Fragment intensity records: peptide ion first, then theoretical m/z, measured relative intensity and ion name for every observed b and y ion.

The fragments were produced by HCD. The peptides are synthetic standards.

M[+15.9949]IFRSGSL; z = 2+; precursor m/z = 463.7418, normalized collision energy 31
1. productMz:132.102 | h:20 | id:y1
2. productMz:219.134 | h:9 | id:y2
3. productMz:261.127 | h:7 | id:b2
4. productMz:363.187 | h:1 | id:y4
5. productMz:390.224 | h:2 | id:y7(2+)
6. productMz:398.195 | h:1 | id:b7(2+)
7. productMz:519.289 | h:14 | id:y5
8. productMz:564.296 | h:3 | id:b4
9. productMz:666.357 | h:100 | id:y6
10. productMz:708.350 | h:6 | id:b6
11. productMz:779.441 | h:19 | id:y7
12. productMz:795.382 | h:6 | id:b7

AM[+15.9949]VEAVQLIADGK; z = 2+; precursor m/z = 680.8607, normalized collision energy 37
1. productMz:147.113 | h:5 | id:y1
2. productMz:204.134 | h:39 | id:y2
3. productMz:219.080 | h:100 | id:b2
4. productMz:318.148 | h:20 | id:b3
5. productMz:319.161 | h:24 | id:y3
6. productMz:390.198 | h:46 | id:y4
7. productMz:447.191 | h:9 | id:b4
8. productMz:503.282 | h:30 | id:y5
9. productMz:518.228 | h:5 | id:b5
10. productMz:616.366 | h:20 | id:y6
11. productMz:744.425 | h:11 | id:y7
12. productMz:843.493 | h:11 | id:y8
13. productMz:914.531 | h:15 | id:y9
14. productMz:1043.573 | h:13 | id:y10
15. productMz:1142.642 | h:11 | id:y11

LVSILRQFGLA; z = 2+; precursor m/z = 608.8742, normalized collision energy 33
1. productMz:203.139 | h:6 | id:y2
2. productMz:213.160 | h:28 | id:b2
3. productMz:260.160 | h:2 | id:y3
4. productMz:300.192 | h:10 | id:b3
5. productMz:413.276 | h:1 | id:b4
6. productMz:507.808 | h:3 | id:b9(2+)
7. productMz:682.461 | h:4 | id:b6
8. productMz:691.389 | h:13 | id:y6
9. productMz:804.473 | h:24 | id:y7
10. productMz:810.520 | h:5 | id:b7
11. productMz:917.557 | h:10 | id:y8
12. productMz:957.588 | h:7 | id:b8
13. productMz:1004.589 | h:100 | id:y9
14. productMz:1014.609 | h:26 | id:b9
15. productMz:1103.657 | h:6 | id:y10
16. productMz:1127.693 | h:1 | id:b10

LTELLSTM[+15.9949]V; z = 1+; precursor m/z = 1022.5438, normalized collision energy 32
1. productMz:215.139 | h:26 | id:b2
2. productMz:265.122 | h:46 | id:y2
3. productMz:344.182 | h:100 | id:b3
4. productMz:366.169 | h:26 | id:y3
5. productMz:453.201 | h:15 | id:y4
6. productMz:457.266 | h:77 | id:b4
7. productMz:566.285 | h:11 | id:y5
8. productMz:570.350 | h:16 | id:b5
9. productMz:657.382 | h:4 | id:b6
10. productMz:679.370 | h:3 | id:y6
11. productMz:758.429 | h:2 | id:b7